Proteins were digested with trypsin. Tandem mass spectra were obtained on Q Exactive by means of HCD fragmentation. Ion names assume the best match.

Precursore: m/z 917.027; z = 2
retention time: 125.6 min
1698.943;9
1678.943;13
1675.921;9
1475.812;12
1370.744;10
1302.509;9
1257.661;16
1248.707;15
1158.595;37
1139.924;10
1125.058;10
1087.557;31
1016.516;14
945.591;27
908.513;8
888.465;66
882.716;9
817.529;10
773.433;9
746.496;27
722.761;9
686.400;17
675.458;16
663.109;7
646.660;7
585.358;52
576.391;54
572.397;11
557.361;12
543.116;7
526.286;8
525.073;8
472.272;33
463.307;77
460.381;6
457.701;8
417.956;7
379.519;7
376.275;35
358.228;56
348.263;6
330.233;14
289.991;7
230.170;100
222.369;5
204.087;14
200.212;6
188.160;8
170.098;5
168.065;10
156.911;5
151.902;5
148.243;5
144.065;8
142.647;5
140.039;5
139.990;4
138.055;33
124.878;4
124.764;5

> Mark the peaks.
mz,ion
376.275,y1 +K[+229.1629]
463.307,y2 +S
576.391,y3 +I
675.458,y4 +V
746.496,y5 +A
817.529,y6 +A
945.591,y7 +Q
1248.707,y10 +TSD
1475.812,y13 +GGI
358.228,b1 +[+229.1629]-Q
472.272,b3 +GG
585.358,b4 +I
686.400,b5 +T
773.433,b6 +S
888.465,b7 +D
1016.516,b8 +Q
1087.557,b9 +A
1158.595,b10 +A
1257.661,b11 +V
1370.744,b12 +I
330.233,a1
557.361,a4
908.513,precursor-NH3^2+
230.170,tag ion

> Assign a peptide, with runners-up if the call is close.
[+229.1629]-QGGITSDQAAVISK[+229.1629] [0.99]

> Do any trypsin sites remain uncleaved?
None.

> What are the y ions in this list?
y1, y2, y3, y4, y5, y6, y7, y10 and y13.